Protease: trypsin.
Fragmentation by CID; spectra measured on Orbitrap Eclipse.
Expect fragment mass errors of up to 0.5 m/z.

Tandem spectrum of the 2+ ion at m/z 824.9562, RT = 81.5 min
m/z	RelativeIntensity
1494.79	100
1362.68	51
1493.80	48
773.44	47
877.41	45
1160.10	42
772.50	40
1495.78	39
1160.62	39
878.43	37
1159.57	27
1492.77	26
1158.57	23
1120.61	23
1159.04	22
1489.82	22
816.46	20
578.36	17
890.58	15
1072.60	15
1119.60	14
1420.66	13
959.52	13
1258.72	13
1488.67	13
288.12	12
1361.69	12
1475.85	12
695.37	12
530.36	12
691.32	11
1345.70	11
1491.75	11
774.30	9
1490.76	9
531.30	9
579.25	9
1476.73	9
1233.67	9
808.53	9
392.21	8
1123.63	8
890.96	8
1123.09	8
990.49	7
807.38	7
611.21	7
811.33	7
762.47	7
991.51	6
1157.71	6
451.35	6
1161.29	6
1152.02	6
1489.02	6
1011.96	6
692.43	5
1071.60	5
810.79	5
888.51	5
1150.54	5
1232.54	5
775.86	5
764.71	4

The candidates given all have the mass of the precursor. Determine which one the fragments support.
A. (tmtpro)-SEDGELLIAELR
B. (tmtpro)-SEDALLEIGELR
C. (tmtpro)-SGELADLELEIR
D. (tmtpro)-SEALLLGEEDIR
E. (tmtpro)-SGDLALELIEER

The answer is C.

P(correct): 99%
Fragment assignments:
288.12,y2
392.21,b1
530.36,y4
578.36,b3
691.32,b4
692.43,b4 iso1
762.47,b5
772.50,y6
877.41,b6
990.49,b7
1071.60,y9
1119.60,b8
1232.54,b9
1361.69,b10